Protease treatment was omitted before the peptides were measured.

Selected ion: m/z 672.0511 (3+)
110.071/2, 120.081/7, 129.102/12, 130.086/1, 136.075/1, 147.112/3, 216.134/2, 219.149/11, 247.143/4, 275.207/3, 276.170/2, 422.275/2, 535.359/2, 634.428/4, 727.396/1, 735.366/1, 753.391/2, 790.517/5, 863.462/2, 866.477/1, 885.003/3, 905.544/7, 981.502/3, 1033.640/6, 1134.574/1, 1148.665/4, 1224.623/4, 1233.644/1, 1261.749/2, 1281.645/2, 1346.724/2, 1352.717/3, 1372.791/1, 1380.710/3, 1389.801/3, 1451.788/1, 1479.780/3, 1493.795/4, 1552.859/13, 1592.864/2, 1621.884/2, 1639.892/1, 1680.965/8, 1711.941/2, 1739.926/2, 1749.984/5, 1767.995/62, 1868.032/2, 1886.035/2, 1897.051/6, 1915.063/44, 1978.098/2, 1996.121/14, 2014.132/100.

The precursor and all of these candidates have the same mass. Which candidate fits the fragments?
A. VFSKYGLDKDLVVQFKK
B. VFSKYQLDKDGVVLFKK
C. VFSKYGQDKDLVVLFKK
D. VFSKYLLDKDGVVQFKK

Answer B: VFSKYQLDKDGVVLFKK. Matched b and y fragment ions: 12 for A, 26 for B, 17 for C and 12 for D.

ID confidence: near certain, 99%
Labelled peaks: imm. F 120.081, y1-18 129.102, y1-17 130.086, imm. Y 136.075, y1 147.112, internal-SK 216.134, a2 219.149, b2 247.143, y2 275.207, internal-FK 276.170, y3 422.275, y4 535.359, y5 634.428, b6 753.391, y7 790.517, b7 866.477, y8 905.544, b8 981.502, y9 1033.640, y10 1148.665, b10 1224.623, y11 1261.749, b11 1281.645, a12 1352.717, y12-17 1372.791, b12 1380.710, y12 1389.801, a13 1451.788, b13 1479.780, y13 1552.859, b14 1592.864, y14 1680.965, a15 1711.941, b15 1739.926, y15-18 1749.984, y15 1767.995, b16 1868.032, y16-18 1897.051, y16 1915.063, precursor 2014.132